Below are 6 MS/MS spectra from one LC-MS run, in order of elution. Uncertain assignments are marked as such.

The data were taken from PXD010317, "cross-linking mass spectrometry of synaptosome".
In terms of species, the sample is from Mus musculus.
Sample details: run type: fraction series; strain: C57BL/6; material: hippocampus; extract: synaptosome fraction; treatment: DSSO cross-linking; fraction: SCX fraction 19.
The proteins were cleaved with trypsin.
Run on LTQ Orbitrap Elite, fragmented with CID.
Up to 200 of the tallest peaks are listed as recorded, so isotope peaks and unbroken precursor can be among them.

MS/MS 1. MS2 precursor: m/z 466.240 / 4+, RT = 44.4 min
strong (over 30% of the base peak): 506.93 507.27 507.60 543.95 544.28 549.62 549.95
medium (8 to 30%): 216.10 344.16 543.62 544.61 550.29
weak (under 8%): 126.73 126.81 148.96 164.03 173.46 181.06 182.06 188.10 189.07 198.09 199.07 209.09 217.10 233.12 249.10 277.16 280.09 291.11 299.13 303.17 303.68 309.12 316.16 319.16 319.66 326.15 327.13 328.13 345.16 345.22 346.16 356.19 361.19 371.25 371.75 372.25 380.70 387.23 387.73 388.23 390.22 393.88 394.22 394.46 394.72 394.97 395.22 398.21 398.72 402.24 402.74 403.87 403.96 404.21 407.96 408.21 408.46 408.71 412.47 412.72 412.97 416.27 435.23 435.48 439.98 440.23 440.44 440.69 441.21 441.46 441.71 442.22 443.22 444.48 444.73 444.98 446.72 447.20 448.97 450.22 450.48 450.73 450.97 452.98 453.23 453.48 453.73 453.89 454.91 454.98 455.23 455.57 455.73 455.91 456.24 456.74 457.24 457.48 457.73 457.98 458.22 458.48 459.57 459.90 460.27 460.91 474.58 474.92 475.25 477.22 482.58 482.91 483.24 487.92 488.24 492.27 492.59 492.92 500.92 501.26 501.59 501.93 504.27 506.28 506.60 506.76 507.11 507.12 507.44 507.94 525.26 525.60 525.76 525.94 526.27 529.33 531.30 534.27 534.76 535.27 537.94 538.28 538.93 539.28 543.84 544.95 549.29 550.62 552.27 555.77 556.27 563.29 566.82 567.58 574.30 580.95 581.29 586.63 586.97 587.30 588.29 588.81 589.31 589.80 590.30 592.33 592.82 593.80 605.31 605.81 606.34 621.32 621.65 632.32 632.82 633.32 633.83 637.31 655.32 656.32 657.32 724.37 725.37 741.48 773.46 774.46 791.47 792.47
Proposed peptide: SQQPGGQLRN(deam)GGQHAIGR
ID confidence: fair
Interpreted peaks: 345.22 -> y3 | 416.27 -> y4 | 277.16 -> y5++ | 398.21 -> y8++ | 455.73 -> y9++ | 356.19 -> y10+++ | 393.88 -> y11+++ | 455.57 -> y13+++ | 474.58 -> y14+++ | 506.93 -> y15+++ | 549.62 -> y16+++ | 412.47 -> y16++++ | 444.48 -> y17++++ | 216.10 -> b2 | 344.16 -> b3 | 441.21 -> b4 | 534.27 -> b10++ | 655.32 -> b13++ | 361.19 -> y7-NH3++ | 198.09 -> b2-H2O | 199.07 -> b2-NH3 | 326.15 -> b3-H2O | 327.13 -> b3-NH3 | 525.26 -> b10-H2O++ | 188.10 -> a2 | 316.16 -> a3 | 621.32 -> p+++ | 217.10 -> b2 isotope | 328.13 -> b3-NH3 isotope | 345.16 -> b3 isotope | 346.16 -> b3 2nd isotope | 394.22 -> y11+++ isotope | 398.72 -> y8++ isotope | 412.72 -> y16++++ isotope | 412.97 -> y16++++ 2nd isotope | 444.73 -> y17++++ isotope | 444.98 -> y17++++ 2nd isotope | 455.91 -> y13+++ isotope | 474.92 -> y14+++ isotope | 475.25 -> y14+++ 2nd isotope | 507.27 -> y15+++ isotope | 507.60 -> y15+++ 2nd isotope | 507.94 -> y15+++ 3rd isotope | 549.95 -> y16+++ isotope | 550.29 -> y16+++ 2nd isotope | 550.62 -> y16+++ 3rd isotope | 621.65 -> p+++ isotope

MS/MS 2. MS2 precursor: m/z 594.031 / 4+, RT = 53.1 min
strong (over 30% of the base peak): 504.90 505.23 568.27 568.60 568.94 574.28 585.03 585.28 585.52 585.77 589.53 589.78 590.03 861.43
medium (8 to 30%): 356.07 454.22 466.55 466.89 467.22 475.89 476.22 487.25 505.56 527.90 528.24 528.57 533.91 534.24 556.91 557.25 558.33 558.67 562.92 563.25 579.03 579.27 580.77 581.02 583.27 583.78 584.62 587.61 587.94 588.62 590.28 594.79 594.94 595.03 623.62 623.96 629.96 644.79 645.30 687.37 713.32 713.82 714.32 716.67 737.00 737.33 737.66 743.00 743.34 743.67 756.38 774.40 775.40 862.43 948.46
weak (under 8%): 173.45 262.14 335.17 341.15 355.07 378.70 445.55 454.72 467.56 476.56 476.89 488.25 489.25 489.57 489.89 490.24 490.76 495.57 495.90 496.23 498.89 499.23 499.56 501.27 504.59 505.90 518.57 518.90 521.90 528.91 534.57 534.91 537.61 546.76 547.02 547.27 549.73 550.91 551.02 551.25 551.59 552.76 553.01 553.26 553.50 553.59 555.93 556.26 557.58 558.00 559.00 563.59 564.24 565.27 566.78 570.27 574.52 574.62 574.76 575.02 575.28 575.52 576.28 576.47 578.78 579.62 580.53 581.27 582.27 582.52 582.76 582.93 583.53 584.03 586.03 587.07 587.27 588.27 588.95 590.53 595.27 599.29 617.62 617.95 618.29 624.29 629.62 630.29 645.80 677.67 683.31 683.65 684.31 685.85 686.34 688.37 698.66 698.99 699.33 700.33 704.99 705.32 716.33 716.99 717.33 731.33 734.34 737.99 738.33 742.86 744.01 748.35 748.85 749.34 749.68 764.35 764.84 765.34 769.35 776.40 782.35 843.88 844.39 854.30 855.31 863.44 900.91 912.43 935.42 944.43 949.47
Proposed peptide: unknown

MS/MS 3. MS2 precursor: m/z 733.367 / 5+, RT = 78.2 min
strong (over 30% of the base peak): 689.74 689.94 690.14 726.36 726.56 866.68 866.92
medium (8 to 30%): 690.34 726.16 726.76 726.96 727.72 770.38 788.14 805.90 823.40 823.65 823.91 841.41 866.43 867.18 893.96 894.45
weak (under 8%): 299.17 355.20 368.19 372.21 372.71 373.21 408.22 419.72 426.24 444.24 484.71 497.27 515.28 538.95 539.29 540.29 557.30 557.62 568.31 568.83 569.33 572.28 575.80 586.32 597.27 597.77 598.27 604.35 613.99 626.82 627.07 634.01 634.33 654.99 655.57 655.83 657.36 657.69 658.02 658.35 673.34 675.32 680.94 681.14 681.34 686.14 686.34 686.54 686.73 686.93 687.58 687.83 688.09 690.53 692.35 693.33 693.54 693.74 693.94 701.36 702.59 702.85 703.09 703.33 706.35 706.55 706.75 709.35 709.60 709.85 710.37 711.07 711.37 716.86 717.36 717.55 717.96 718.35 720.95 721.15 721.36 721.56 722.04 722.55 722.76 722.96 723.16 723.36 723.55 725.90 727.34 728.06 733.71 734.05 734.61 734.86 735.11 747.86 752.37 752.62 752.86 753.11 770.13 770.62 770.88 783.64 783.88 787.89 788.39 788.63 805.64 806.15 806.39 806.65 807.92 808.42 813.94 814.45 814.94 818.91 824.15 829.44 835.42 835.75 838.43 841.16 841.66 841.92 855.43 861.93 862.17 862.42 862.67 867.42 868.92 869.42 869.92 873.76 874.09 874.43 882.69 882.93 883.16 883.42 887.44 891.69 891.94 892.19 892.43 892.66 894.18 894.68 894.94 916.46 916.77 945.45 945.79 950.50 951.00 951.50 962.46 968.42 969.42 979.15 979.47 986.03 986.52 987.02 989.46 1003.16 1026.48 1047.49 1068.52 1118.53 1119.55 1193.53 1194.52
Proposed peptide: VTTAAAAAATSQDPEQHLTELREPASGTN(deam)QRQPSK
ID confidence: speculative
Next best: VTTAAAAAATSQDPEQHLTELREPASGTNQ(deam)RQPSK - speculative; VTTAAAAAATSQDPEQHLTELREPASGTNQRQ(deam)PSK - speculative
Positional isomers that this scan does not fully resolve.
Interpreted peaks (first sequence): 372.21 -> y6++ | 557.30 -> y15+++ | 717.36 -> y19+++ | 873.76 -> y23+++ | 979.15 -> y26+++ | 373.21 -> b4 | 444.24 -> b5 | 515.28 -> b6 | 586.32 -> b7 | 657.36 -> b8 | 829.44 -> b10 | 841.41 -> y7-NH3 | 770.38 -> y14-NH3++ | 355.20 -> b4-H2O | 497.27 -> b6-H2O | 568.31 -> b7-H2O | 916.46 -> p++++ | 372.71 -> y6++ isotope | 770.88 -> y14-NH3++ isotope | 874.09 -> y23+++ isotope | 874.43 -> y23+++ 2nd isotope | 979.47 -> y26+++ isotope

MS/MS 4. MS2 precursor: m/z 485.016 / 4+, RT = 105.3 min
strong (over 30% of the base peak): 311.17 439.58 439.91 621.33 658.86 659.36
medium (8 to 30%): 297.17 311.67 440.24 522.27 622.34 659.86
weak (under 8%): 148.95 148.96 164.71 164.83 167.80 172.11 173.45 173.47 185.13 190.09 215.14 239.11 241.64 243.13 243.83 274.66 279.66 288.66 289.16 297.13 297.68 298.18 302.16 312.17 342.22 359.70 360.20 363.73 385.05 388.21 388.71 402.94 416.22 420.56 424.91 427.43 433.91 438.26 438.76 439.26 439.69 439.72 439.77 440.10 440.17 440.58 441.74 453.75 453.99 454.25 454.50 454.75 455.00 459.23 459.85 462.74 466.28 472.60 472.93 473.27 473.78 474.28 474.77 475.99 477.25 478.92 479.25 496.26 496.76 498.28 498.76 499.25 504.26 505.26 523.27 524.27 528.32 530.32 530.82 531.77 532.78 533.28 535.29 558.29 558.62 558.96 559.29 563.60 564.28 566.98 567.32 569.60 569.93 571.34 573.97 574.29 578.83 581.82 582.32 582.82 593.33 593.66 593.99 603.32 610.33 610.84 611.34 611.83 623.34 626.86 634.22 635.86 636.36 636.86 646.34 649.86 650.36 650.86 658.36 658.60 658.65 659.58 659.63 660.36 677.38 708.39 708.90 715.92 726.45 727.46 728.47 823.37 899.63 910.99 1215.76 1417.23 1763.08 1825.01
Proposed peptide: THPSVVPGCIAFSLPQRK
ID confidence: tentative
Interpreted peaks: 438.26 -> y7++ | 473.78 -> y8++ | 530.32 -> y9++ | 581.82 -> y10++ | 610.33 -> y11++ | 658.86 -> y12++ | 439.58 -> y12+++ | 708.39 -> y13++ | 472.60 -> y13+++ | 566.98 -> y16+++ | 239.11 -> b2 | 522.27 -> b5 | 621.33 -> b6 | 311.17 -> b6++ | 359.70 -> b7++ | 388.21 -> b8++ | 496.26 -> b10++ | 531.77 -> b11++ | 649.86 -> y12-H2O++ | 504.26 -> b5-H2O | 603.32 -> b6-H2O | 302.16 -> b6-H2O++ | 185.13 -> internal-IA | 298.18 -> internal-SLP | 311.67 -> b6++ isotope | 312.17 -> b6++ 2nd isotope | 360.20 -> b7++ isotope | 438.76 -> y7++ isotope | 472.93 -> y13+++ isotope | 473.27 -> y13+++ 2nd isotope | 474.28 -> y8++ isotope | 496.76 -> b10++ isotope | 505.26 -> b5-H2O isotope | 523.27 -> b5 isotope | 524.27 -> b5 2nd isotope | 530.82 -> y9++ isotope | 567.32 -> y16+++ isotope | 582.32 -> y10++ isotope | 582.82 -> y10++ 2nd isotope | 610.84 -> y11++ isotope | 611.34 -> y11++ 2nd isotope | 611.83 -> y11++ 3rd isotope | 622.34 -> b6 isotope | 623.34 -> b6 2nd isotope | 650.36 -> y12-H2O++ isotope | 650.86 -> y12-H2O++ 2nd isotope | 659.36 -> y12++ isotope | 659.86 -> y12++ 2nd isotope | 660.36 -> y12++ 3rd isotope | 708.90 -> y13++ isotope

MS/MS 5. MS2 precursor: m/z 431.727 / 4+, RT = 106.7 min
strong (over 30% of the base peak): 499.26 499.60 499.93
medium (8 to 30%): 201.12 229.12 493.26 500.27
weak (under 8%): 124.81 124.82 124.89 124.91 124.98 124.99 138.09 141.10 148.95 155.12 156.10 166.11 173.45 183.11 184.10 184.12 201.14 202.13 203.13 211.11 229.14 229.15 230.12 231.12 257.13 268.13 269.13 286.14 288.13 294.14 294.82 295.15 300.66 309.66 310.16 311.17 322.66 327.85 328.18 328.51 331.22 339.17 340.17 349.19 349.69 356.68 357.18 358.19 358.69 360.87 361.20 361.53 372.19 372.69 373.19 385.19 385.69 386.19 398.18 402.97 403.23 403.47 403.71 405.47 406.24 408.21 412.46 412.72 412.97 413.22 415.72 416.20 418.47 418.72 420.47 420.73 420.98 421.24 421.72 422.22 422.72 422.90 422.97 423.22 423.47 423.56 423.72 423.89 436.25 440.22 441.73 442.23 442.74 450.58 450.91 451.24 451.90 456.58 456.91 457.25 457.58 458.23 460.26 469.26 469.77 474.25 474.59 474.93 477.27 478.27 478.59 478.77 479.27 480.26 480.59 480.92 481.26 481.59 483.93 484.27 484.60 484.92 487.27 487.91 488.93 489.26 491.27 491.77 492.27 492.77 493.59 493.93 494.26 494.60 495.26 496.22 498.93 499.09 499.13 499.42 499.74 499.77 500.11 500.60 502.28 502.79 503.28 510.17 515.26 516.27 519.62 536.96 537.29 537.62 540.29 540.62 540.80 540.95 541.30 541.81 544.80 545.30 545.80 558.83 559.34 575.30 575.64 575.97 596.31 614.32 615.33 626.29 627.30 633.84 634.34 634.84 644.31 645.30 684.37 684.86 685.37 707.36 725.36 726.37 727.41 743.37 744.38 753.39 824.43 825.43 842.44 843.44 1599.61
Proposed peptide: DLGATWVVLGHS(fo)ERR
ID confidence: fair
Interpreted peaks: 331.22 -> y2 | 166.11 -> y2++ | 460.26 -> y3 | 356.68 -> y5++ | 385.19 -> y6++ | 257.13 -> y6+++ | 441.73 -> y7++ | 294.82 -> y7+++ | 491.27 -> y8++ | 327.85 -> y8+++ | 540.80 -> y9++ | 360.87 -> y9+++ | 633.84 -> y10++ | 422.90 -> y10+++ | 684.37 -> y11++ | 456.58 -> y11+++ | 480.26 -> y12+++ | 499.26 -> y13+++ | 536.96 -> y14+++ | 402.97 -> y14++++ | 229.12 -> b2 | 286.14 -> b3 | 357.18 -> b4 | 458.23 -> b5 | 644.31 -> b6 | 743.37 -> b7 | 842.44 -> b8 | 211.11 -> b2-H2O | 268.13 -> b3-H2O | 339.17 -> b4-H2O | 440.22 -> b5-H2O | 626.29 -> b6-H2O | 725.36 -> b7-H2O | 824.43 -> b8-H2O | 201.12 -> a2 | 575.30 -> p+++ | 288.13 -> internal-TW | 202.13 -> a2 isotope | 230.12 -> b2 isotope | 231.12 -> b2 2nd isotope | 269.13 -> b3-H2O isotope | 328.18 -> y8+++ isotope | 328.51 -> y8+++ 2nd isotope | 340.17 -> b4-H2O isotope | 361.20 -> y9+++ isotope | 361.53 -> y9+++ 2nd isotope | 385.69 -> y6++ isotope | 386.19 -> y6++ 2nd isotope | 442.23 -> y7++ isotope | 442.74 -> y7++ 2nd isotope | 456.91 -> y11+++ isotope | 457.25 -> y11+++ 2nd isotope | 457.58 -> y11+++ 3rd isotope | 480.59 -> y12+++ isotope | 480.92 -> y12+++ 2nd isotope | 481.26 -> y12+++ 3rd isotope | 491.77 -> y8++ isotope | 492.27 -> y8++ 2nd isotope | 492.77 -> y8++ 3rd isotope | 499.60 -> y13+++ isotope | 499.93 -> y13+++ 2nd isotope | 500.27 -> y13+++ 3rd isotope | 537.29 -> y14+++ isotope | 541.30 -> y9++ isotope | 541.81 -> y9++ 2nd isotope | 575.64 -> p+++ isotope | 575.97 -> p+++ 2nd isotope | 627.30 -> b6-H2O isotope | 634.34 -> y10++ isotope | 634.84 -> y10++ 2nd isotope | 684.86 -> y11++ isotope | 685.37 -> y11++ 2nd isotope | 726.37 -> b7-H2O isotope | 744.38 -> b7 isotope | 825.43 -> b8-H2O isotope | 843.44 -> b8 isotope

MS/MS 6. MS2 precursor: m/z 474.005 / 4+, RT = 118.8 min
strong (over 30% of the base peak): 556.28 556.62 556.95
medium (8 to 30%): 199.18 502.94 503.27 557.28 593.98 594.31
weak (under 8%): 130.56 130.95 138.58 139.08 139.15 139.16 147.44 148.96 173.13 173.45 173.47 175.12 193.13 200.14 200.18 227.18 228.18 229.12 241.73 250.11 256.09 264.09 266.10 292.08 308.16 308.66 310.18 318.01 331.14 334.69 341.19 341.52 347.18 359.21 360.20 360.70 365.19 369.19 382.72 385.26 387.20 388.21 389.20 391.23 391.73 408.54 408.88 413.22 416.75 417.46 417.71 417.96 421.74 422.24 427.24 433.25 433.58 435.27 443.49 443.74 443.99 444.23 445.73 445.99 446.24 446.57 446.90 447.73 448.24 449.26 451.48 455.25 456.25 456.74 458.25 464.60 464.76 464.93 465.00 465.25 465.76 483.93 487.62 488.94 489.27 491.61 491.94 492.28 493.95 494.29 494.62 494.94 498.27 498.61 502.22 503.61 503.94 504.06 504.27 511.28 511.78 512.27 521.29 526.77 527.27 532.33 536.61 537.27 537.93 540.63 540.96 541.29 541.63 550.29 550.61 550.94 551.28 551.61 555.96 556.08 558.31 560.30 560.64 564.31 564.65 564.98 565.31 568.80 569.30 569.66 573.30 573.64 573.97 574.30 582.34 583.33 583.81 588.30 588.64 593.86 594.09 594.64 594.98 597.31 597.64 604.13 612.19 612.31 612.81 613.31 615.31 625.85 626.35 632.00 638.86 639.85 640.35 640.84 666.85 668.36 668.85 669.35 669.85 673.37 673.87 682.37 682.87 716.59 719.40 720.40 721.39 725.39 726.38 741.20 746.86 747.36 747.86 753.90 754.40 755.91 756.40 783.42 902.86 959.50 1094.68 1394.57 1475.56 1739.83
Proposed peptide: LLC(cam)GLLSDRLHIS(fo)PDR
ID confidence: fair
Interpreted peaks: 175.12 -> y1 | 502.22 -> y4 | 615.31 -> y5 | 308.16 -> y5++ | 511.28 -> y8++ | 341.19 -> y8+++ | 568.80 -> y9++ | 612.31 -> y10++ | 408.54 -> y10+++ | 668.85 -> y11++ | 446.24 -> y11+++ | 725.39 -> y12++ | 483.93 -> y12+++ | 556.28 -> y14+++ | 417.46 -> y14++++ | 593.98 -> y15+++ | 445.73 -> y15++++ | 227.18 -> b2 | 387.20 -> b3 | 444.23 -> b4 | 639.85 -> b11++ | 753.90 -> b13++ | 502.94 -> b13+++ | 573.64 -> b15+++ | 369.19 -> b3-H2O | 199.18 -> a2 | 359.21 -> a3 | 229.12 -> internal-IS(fo) | 331.14 -> internal-LC(cam)G | 200.18 -> a2 isotope | 228.18 -> b2 isotope | 308.66 -> y5++ isotope | 341.52 -> y8+++ isotope | 388.21 -> b3 isotope | 417.71 -> y14++++ isotope | 445.99 -> y15++++ isotope | 503.27 -> b13+++ isotope | 503.61 -> b13+++ 2nd isotope | 503.94 -> b13+++ 3rd isotope | 511.78 -> y8++ isotope | 556.62 -> y14+++ isotope | 556.95 -> y14+++ 2nd isotope | 557.28 -> y14+++ 3rd isotope | 569.30 -> y9++ isotope | 573.97 -> b15+++ isotope | 574.30 -> b15+++ 2nd isotope | 594.31 -> y15+++ isotope | 594.64 -> y15+++ 2nd isotope | 594.98 -> y15+++ 3rd isotope | 612.81 -> y10++ isotope | 613.31 -> y10++ 2nd isotope | 640.35 -> b11++ isotope | 669.35 -> y11++ isotope | 669.85 -> y11++ 2nd isotope | 754.40 -> b13++ isotope